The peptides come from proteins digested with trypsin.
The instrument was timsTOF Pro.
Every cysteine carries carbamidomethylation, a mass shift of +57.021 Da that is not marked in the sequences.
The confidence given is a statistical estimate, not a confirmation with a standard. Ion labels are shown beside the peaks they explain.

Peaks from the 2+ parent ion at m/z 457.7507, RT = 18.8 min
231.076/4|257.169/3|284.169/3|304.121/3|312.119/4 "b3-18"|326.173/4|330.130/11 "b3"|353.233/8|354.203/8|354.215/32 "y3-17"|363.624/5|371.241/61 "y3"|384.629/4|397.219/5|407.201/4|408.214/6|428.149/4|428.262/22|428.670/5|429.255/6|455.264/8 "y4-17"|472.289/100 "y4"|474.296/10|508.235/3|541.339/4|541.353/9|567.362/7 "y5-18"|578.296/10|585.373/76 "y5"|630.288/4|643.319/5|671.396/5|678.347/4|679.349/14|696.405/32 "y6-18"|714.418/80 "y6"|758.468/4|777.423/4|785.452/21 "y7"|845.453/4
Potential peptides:
- EAEITPVR | very strong
Elemental formula: C39H67N11O14; Calculated monoisotopic mass: 913.4869 Da; Error: -0.1 ppm; Matched intensity: 71%; Backbone bonds with an ion: 5 of 7; Measured neutral mass: 913.487 Da; Order not fixed by the main ion series: P6-R8